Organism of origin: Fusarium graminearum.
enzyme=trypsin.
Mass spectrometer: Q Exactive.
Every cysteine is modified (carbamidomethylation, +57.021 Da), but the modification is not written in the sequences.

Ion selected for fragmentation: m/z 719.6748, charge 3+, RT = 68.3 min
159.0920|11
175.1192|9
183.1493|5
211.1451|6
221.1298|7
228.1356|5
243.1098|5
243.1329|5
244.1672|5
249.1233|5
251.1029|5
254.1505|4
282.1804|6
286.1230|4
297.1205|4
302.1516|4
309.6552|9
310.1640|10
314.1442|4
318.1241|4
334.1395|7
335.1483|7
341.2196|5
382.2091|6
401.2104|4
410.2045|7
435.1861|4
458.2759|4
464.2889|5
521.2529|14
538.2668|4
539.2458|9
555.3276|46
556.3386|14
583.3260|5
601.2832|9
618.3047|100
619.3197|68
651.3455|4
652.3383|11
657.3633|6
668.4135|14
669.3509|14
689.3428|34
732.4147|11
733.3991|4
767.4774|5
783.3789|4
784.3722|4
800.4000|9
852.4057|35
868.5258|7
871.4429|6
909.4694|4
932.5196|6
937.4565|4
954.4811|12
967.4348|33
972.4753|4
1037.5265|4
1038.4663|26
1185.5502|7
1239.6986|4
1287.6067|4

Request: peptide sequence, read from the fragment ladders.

Since the precursor at m/z 719.6748 has charge 3+, its neutral mass is 2156.003 Da.

Start at 19.018 (water plus a proton) and follow the y series from the C-terminus:
y1 175.1192: +156.1014 = R
y2 335.1483: +160.0291 = C(+57.02)
y4 521.2529: +186.1046 = possibly S + V
y5 618.3047: +97.0518 = P
y6 689.3428: +71.0381 = A
y7 852.4057: +163.0629 = Y
y8 967.4348: +115.0291 = D
y9 1038.4663: +71.0315 = A
y10 1185.5502: +147.0839 = F
What is left from the last y ion to MH+: 971.46 = a gap of unknown composition

b ladder from the N-terminus, baseline proton = 1.007:
b2 243.1098: +242.1025 = possibly N + Q
b3 314.1442: +71.0344 = A
b ion 669.3509: +355.2067 = a gap of unknown composition
b ion 800.4000: +131.0491 = M
b ion 871.4429: +71.0429 = A
b ion 972.4753: +101.0324 = T

Putting the steps together: [242.1025 Da]A[355.2067 Da]MATFADYAP[186.1046 Da]CR. This is not a full sequence.

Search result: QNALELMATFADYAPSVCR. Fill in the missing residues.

242.1025: QN, 242.102 by calculation
355.2067: LEL, 355.211 by calculation
186.1046: SV, 186.100 by calculation
Whole peptide: calculated 2156.003 Da, measured 2156.003.

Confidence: very strong, 99%
Assigned peaks:
175.1192,y1
221.1298,internal-TF-CO
243.1098,b2
243.1329,internal-LE
249.1233,internal-TF
297.1205,b3-NH3
309.6552,y5^2
314.1442,b3
318.1241,y2-NH3
334.1395,internal-FAD
335.1483,y2
410.2045,b4-NH3
435.1861,internal-TFAD
521.2529,y4
538.2668,b5-H2O
539.2458,b5-NH3
601.2832,y5-NH3
618.3047,y5
651.3455,b6-H2O
652.3383,b6-NH3
669.3509,b6
689.3428,y6
783.3789,b7-NH3
800.4000,b7
852.4057,y7
871.4429,b8
954.4811,b9-H2O
967.4348,y8
972.4753,b9
1038.4663,y9
1185.5502,y10
1287.6067,b12-H2O